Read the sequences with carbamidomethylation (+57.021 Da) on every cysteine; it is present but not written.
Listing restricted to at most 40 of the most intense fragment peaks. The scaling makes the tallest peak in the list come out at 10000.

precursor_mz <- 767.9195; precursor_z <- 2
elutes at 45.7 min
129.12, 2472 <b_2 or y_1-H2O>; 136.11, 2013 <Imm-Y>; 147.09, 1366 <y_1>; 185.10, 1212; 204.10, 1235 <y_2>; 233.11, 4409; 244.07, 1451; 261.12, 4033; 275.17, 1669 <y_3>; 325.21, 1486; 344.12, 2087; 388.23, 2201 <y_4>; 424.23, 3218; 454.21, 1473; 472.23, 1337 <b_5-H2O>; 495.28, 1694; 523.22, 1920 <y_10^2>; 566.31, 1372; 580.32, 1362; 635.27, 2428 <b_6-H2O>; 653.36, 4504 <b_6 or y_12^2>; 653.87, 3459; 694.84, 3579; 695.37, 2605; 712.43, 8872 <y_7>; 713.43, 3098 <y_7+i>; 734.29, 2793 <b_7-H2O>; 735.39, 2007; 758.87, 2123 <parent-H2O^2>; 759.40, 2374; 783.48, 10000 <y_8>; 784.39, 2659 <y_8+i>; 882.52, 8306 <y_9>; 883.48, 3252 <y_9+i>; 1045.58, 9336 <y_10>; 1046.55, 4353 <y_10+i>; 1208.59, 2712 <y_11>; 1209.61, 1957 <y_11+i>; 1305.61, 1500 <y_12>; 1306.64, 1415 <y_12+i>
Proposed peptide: AGTPYYVAPQVLAGK - secure, 99%
Calculated monoisotopic mass: 1533.8191 Da; Matched intensity: 69%; Bond coverage: 10 of 14; Order taken from the database: A1-T3, P9-V11

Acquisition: Digestion protease: trypsin. Measured on Orbitrap Fusion (HCD). Expect fragment mass errors of up to 0.5 m/z.